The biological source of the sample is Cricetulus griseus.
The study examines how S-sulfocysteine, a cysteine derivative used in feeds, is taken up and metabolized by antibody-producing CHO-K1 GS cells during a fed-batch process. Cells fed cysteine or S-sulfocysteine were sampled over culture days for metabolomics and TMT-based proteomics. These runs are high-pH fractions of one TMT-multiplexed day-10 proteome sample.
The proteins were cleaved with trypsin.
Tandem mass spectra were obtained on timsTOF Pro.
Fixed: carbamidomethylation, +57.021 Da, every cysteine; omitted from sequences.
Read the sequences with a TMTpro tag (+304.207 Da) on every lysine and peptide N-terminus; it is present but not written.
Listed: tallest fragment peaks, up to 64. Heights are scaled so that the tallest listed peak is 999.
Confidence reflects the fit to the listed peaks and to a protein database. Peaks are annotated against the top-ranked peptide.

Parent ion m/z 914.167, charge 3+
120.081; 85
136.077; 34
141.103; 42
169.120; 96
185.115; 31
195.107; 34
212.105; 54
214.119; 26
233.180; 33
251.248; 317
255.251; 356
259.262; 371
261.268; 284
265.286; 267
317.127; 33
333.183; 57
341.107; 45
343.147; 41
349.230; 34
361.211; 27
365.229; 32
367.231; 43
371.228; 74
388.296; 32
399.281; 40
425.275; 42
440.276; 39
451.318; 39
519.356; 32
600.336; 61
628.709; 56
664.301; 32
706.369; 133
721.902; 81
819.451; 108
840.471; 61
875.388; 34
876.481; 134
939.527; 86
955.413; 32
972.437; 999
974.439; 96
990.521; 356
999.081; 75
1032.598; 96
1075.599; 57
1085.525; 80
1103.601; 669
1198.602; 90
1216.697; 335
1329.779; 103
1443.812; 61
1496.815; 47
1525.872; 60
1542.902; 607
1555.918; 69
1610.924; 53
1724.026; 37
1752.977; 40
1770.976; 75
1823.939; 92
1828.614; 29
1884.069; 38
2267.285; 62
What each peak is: 664.301: y5, 875.388: y7, 972.437: y8, 1085.525: y9, 1198.602: y10, 706.369: b4, 819.451: b5, 876.481: b6, 990.521: b7, 1103.601: b8, 1216.697: b9, 1329.779: b10, 1443.812: b11, 1542.902: b12, 955.413: y8-NH3, 1525.872: b12-NH3, 212.105: PN internal, 214.119: NV internal, 343.147: PNM internal
Sequences that fit: {"ADTNLGNILLNVLIPPNMPCTR": "secure"}
Formula: C113[13C]7H203N31[15N]2O35S2
Calculated monoisotopic mass: 2739.4736 Da
Intensity explained: 51%
Bond coverage: 13 of 21
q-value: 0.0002